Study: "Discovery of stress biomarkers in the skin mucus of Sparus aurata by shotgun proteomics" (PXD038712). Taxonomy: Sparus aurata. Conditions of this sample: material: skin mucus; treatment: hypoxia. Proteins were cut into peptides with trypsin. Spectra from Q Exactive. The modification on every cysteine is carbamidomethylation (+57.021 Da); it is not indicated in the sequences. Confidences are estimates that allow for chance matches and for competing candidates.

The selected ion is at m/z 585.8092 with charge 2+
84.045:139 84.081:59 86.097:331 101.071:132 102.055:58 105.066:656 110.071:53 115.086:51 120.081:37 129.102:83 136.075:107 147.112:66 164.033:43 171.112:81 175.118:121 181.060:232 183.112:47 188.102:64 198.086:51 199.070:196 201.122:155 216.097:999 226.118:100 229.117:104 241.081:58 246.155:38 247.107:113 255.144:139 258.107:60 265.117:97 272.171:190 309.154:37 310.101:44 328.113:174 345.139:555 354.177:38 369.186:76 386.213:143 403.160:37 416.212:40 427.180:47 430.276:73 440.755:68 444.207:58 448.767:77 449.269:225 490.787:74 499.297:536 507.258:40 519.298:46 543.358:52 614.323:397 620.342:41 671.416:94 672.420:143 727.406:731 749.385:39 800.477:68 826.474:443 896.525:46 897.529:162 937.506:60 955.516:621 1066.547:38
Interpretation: SQEVLDINPR (confident)
Formula: C49H83N15O18
Calculated monoisotopic mass: 1169.6041 Da
Share of listed intensity explained: 67%
Bonds covered: 8 of 9
Source protein: Glutathione S-transferase rho (LOC115578778, A0A671U177)
Protein's organism: Sparus aurata
Neutral mass: 1169.604 Da
Stretches of unproven order: S1-Q2
Peaks accounted for:
| m/z | ion |
|---|---|
| 216.097 | b2 |
| 727.406 | y6 |
| 955.516 | y8 |
| 345.139 | b3 |
| 499.297 | y4 |
| 826.474 | y7 |
| 614.323 | y5 |
| 86.097 | imm L/I |
| 199.070 | b2-17 |
| 272.171 | y2 |
| 328.113 | b3-17 |
| 201.122 | internal EV-28 |
| 386.213 | y3 |
| 255.144 | y2-17 |
| 84.045 | imm E-18 |
| 101.071 | imm Q |
| 175.118 | y1 |
| 229.117 | internal EV |
| 369.186 | y3-17 |
| 188.102 | a2 |
| 937.506 | y8-18 |
| 258.107 | internal QE |
| 102.055 | imm E |
| 444.207 | b4 |
| 198.086 | b2-18 |
| 427.180 | b4-17 |
| 416.212 | a4 |
| 1066.547 | y9-17 |